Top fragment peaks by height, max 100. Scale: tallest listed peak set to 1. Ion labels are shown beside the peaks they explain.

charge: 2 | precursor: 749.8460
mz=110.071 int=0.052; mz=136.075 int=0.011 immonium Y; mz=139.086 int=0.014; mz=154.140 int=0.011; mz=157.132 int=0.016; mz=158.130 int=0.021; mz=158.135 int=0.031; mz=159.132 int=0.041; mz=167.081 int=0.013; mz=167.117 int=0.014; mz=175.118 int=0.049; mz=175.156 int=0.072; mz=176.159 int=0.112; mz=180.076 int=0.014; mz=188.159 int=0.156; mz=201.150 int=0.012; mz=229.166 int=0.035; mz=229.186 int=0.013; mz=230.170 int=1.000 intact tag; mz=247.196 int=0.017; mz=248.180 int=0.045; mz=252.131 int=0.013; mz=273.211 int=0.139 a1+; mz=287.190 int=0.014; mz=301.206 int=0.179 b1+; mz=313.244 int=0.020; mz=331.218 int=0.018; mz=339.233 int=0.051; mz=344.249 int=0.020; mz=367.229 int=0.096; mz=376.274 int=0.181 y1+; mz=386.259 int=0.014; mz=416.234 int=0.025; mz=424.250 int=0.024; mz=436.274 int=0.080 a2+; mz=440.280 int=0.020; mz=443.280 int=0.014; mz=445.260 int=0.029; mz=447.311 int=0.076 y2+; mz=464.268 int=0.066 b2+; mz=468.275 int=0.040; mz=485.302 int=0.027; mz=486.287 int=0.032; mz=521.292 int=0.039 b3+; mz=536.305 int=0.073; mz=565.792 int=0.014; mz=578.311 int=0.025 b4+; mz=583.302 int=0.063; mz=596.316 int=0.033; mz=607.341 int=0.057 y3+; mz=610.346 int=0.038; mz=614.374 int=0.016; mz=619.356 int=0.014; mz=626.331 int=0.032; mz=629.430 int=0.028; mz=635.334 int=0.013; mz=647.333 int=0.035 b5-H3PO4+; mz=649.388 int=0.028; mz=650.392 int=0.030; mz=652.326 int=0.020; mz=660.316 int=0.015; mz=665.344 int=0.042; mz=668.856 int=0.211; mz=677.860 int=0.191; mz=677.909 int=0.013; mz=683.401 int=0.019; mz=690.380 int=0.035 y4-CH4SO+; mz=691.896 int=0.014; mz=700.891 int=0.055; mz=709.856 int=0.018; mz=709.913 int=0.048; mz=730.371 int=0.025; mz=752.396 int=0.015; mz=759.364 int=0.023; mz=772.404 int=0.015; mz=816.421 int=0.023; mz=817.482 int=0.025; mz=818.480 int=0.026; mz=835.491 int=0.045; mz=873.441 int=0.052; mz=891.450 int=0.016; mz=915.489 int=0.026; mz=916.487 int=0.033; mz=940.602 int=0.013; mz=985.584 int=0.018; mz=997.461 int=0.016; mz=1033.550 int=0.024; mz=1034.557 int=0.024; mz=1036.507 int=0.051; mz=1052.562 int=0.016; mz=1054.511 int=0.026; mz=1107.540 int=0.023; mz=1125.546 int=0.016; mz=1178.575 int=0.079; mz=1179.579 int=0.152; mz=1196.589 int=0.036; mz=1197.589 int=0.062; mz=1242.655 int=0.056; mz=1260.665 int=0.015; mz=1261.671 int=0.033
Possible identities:
* [TMT6plex]-AYGGS[Phospho]M[Oxidation]C[Carbamidomethyl]AK[TMT6plex] (very strong, 99%)
Modified residues: a TMT 6/10/11-plex tag on the N-terminus, phosphorylation on S5, oxidation on M6, carbamidomethylation on C7 and a TMT 6/10/11-plex tag on K9
Elemental formula: C54[13C]8H102N13[15N]2O21PS2
Mass error: +0.8 ppm
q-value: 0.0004
Protein: Large ribosomal subunit protein eL34 (RPL34, P49207)
Protein positions: 77-85
Taxon: Homo sapiens
Measured neutral mass: 1497.677 Da
Residues the ladder does not order: S5-M6

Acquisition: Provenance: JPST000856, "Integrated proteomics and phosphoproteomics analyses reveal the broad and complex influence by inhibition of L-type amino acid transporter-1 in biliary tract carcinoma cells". organism=Homo sapiens. Sample details: strain: KKU-100; material: biliary tract cancer cells; extract: IMAC phosphopeptide enrichment. Peptides were generated by digestion with trypsin. Mass spectrometer: Q Exactive.